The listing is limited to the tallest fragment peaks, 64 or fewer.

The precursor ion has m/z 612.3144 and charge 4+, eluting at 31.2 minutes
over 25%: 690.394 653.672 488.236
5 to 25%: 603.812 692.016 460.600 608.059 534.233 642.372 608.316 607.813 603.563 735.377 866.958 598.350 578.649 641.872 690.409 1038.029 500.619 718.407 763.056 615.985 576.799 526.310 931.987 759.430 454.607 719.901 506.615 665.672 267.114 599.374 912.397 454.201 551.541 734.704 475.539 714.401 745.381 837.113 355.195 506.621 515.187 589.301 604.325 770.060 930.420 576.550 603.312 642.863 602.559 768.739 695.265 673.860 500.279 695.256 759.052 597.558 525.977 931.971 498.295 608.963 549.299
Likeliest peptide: [Acetyl]-TTKDPESEHPSVTLFRQYLR (near certain)
Calculated monoisotopic mass: 2445.2288 Da
Error: -0.1 ppm
Matched intensity: 54%
Source protein: Aminoacylase-1 (Acy1, Q99JW2)
Position in protein: 2-21
Protein's organism: Mus musculus
Observed mass: 2445.228 Da
Peak labels:
y7(2+) 498.295
y9(2+) 598.350
y10(2+) 641.872
y11(2+) 690.394
y11(3+) 460.600
y13(3+) 549.299
y14(2+) 866.958
y16(3+) 653.672
y17(3+) 692.016
y18(3+) 734.704
y19(4+) 576.550
b4 488.236
b8 930.420
b9(2+) 534.233
y5-NH3 718.407
b3-H2O 355.195
b8-H2O 912.397
prec-H2O(4+) 607.813
prec-NH3(4+) 608.059
y19(4+) M+1 576.799
prec-NH3(4+) M+1 608.316
y10(2+) M+1 642.372

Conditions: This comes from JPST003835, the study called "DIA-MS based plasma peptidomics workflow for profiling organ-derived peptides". The analysed material came from Mus musculus. The sample: material: liver; extract: endogenous peptide extract. The analysis was done without digesting the sample with a protease. The instrument in this experiment was timsTOF HT.